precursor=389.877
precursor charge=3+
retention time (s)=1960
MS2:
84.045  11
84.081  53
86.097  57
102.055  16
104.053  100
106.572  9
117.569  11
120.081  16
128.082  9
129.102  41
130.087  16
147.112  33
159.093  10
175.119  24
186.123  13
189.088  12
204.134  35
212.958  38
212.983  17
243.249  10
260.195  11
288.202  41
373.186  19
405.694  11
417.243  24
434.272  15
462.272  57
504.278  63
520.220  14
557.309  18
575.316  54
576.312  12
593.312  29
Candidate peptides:
#1 KGYIMASELR | 99%
PTMs: none
Calculated monoisotopic mass: 1166.6118 Da
Explained intensity: 64%
Bonds covered: 7 of 9
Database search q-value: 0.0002
Source protein: Calmodulin-like protein 4 (CALML4, Q3T0E8)
Position in protein: 98-107
Species: Bos taurus
Observed mass: 1166.609 Da
Identified fragments: 84.045 imm E-H2O | 84.081 imm K-NH3 | 86.097 imm L/I | 102.055 imm E | 104.053 imm M | 175.119 y1 | 186.123 b2 | 288.202 y2 | 417.243 y3 | 434.272 a4 | 462.272 b4 | 504.278 y4 | 557.309 y5-H2O | 575.316 y5 | 593.312 b5

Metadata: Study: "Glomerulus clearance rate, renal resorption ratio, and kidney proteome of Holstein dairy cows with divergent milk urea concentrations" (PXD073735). The origin of the sample is Bos taurus. Sample details: strain: German Holstein; material: kidney cortex and medulla; medium: total mixed ration, 15% crude protein. The protein sample was treated with trypsin for digestion. The mass spectrometer was Q Exactive HF.